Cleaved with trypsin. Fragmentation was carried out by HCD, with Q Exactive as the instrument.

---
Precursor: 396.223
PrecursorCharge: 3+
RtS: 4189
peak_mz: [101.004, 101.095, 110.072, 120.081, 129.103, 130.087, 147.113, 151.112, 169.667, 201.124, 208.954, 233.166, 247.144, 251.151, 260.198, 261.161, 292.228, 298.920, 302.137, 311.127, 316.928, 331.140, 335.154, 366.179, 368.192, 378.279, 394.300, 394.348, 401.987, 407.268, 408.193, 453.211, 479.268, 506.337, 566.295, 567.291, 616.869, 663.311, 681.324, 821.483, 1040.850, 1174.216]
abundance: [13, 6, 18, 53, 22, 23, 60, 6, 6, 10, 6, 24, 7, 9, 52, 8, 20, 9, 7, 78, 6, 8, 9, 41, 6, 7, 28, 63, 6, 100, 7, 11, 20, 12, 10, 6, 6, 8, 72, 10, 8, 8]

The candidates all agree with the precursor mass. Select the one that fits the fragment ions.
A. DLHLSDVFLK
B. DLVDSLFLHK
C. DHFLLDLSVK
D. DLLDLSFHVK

Choose A, DLHLSDVFLK.

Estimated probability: 0.99
Ion assignments:
110.072 imm. H
120.081 imm. F
129.103 y_1-H2O
130.087 y_1-NH3
147.113 y_1
201.124 a_2
233.166 FL-CO internal
247.144 VF internal
251.151 LH internal
260.198 y_2
261.161 FL internal
302.137 SDV internal
366.179 b_3
407.268 y_3
453.211 HLSD internal
479.268 b_4
506.337 y_4
566.295 b_5
663.311 b_6-H2O
681.324 b_6
821.483 y_7